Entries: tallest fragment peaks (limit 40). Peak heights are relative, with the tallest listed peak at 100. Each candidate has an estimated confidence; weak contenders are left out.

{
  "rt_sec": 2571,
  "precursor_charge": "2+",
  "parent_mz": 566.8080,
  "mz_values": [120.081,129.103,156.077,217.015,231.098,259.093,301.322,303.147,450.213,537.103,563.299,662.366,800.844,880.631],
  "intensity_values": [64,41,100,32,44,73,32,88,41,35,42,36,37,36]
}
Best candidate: EEVLVLFFH
Estimated probability: 99%
PTMs: none; Chemical formula: C56H81N11O14; Calculated monoisotopic mass: 1131.5964 Da; Error: +4.4 ppm; Neutral mass: 1131.601 Da; Residues the ladder does not order: V3-L4
Annotation: Imm-F = 120.081; y1 = 156.077; a2 = 231.098; b2 = 259.093; y2 = 303.147; y3 = 450.213; y4 = 563.299; y5 = 662.366

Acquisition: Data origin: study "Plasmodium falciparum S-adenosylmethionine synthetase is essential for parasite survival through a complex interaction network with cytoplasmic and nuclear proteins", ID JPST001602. The sample: organism: Plasmodium falciparum; strain: NF54; extract: streptavidin pull-down of biotinylated proteins; method: nanoLC-MS/MS Orbitrap Exploris 480 DDA positive mode. Enzymatic digestion was performed using trypsin. MS/MS fragmentation: HCD.